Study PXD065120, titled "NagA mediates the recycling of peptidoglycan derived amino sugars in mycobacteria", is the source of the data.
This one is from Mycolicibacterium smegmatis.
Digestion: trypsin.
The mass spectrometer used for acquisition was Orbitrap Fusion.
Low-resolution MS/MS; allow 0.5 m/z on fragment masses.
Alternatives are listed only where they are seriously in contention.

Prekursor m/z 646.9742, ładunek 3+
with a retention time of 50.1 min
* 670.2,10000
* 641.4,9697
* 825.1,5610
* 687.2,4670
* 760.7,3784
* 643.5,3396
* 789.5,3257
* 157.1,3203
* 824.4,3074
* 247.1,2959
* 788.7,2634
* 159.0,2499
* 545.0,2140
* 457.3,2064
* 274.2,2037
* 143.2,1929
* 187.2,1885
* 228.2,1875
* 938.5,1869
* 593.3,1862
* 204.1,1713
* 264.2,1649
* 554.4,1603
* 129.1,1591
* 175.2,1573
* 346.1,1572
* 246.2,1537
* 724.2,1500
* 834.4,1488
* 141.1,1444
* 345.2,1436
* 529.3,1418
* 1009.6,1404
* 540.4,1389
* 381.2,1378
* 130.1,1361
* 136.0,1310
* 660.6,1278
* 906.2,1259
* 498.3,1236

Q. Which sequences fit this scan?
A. QYAGFSTAAESNAFYRR (confident, 99%)

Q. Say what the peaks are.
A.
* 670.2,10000 unassigned
* 641.4,9697 y4
* 825.1,5610 unassigned
* 687.2,4670 y12^2
* 760.7,3784 y13^2
* 643.5,3396 y11^2
* 789.5,3257 unassigned
* 157.1,3203 y1-H2O
* 824.4,3074 y15^2
* 247.1,2959 unassigned
* 788.7,2634 y14^2
* 159.0,2499 unassigned
* 545.0,2140 unassigned
* 457.3,2064 y7^2
* 274.2,2037 b2-H2O
* 143.2,1929 unassigned
* 187.2,1885 unassigned
* 228.2,1875 unassigned
* 938.5,1869 unassigned
* 593.3,1862 y10^2
* 204.1,1713 unassigned
* 264.2,1649 a2
* 554.4,1603 unassigned
* 129.1,1591 unassigned
* 175.2,1573 y1
* 346.1,1572 b3-NH3
* 246.2,1537 unassigned
* 724.2,1500 unassigned
* 834.4,1488 unassigned
* 141.1,1444 unassigned
* 345.2,1436 b3-H2O
* 529.3,1418 unassigned
* 1009.6,1404 unassigned
* 540.4,1389 unassigned
* 381.2,1378 unassigned
* 130.1,1361 unassigned
* 136.0,1310 imm(Y)
* 660.6,1278 unassigned
* 906.2,1259 y16^2
* 498.3,1236 unassigned

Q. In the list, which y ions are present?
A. y1, y4, y7, y10, y11, y12, y13, y14, y15 and y16.

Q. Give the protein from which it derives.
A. Probable methylmalonyl-CoA mutase large subunit (MSMEG_3159, A0QX36), residues 105 to 121.

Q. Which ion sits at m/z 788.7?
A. m/z 788.7 = y14^2; the last 14 residues (GFSTAAESNAFYRR), charge 2+.